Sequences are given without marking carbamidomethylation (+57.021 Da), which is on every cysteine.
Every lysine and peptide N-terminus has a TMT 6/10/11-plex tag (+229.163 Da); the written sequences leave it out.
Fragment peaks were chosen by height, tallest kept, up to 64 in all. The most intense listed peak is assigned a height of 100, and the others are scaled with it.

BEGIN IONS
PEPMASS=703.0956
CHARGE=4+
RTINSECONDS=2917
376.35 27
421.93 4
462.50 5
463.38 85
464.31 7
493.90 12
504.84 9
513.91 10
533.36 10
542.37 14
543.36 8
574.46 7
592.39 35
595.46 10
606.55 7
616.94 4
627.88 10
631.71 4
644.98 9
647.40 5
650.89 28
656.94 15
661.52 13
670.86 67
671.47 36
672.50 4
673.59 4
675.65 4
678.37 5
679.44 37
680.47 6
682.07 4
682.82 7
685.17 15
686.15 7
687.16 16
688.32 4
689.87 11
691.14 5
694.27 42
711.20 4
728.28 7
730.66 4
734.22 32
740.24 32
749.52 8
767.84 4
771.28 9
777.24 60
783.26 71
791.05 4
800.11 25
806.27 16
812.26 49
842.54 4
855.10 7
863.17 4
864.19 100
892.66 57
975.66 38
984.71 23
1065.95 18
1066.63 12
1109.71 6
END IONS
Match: HGESGSMAVFHQTQGPSYSESK
Confidence in the match: 0.99
Modifications: only the fixed ones
Calculated mass: 2808.3543 Da
Matched intensity: 61%
Bonds covered: 13 of 21
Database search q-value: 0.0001
Source protein: Poliovirus receptor (PVR, P15151)
Precursor neutral mass: 2808.353 Da
Order taken from the database: H1-A8, H11-Q12
Annotated peaks: 376.35 y1; 421.93 y5²⁺; 463.38 y2; 464.31 y2 M+1; 493.90 b8²⁺; 513.91 y7²⁺; 542.37 y8²⁺; 574.46 y3-H2O; 592.39 y3; 595.46 b15³⁺; 606.55 y9²⁺; 616.94 b10²⁺; 627.88 b16³⁺; 656.94 y10²⁺ or b17³⁺; 661.52 y4-H2O; 679.44 y4; 680.47 y4 M+1; 740.24 b19³⁺; 749.52 b12²⁺; 783.26 b20³⁺; 800.11 b13²⁺; 812.26 b21³⁺; 842.54 y5; 863.17 y13²⁺; 864.19 b14²⁺; 892.66 b15²⁺; 975.66 b17-H2O²⁺; 984.71 b17²⁺; 1065.95 b18²⁺; 1109.71 b19²⁺

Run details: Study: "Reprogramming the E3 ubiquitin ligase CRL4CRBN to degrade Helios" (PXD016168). The sample is from Homo sapiens. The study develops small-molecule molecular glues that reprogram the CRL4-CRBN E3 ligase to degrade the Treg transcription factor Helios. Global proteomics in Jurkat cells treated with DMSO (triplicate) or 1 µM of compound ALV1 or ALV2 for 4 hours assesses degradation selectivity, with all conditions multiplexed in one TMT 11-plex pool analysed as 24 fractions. Conditions of this sample: run type: fraction series; strain: Jurkat; material: cells; health: T-cell acute lymphoblastic leukemia cell line; time: 4 hours; tmt channels: vehicle (DMSO) x3, ALV1 1 µM, ALV2 1 µM; fraction: 14. The protease used was trypsin. Recorded with CID fragmentation (instrument: Orbitrap Fusion Lumos). Fragments were measured at unit resolution, so match them within 0.5 m/z.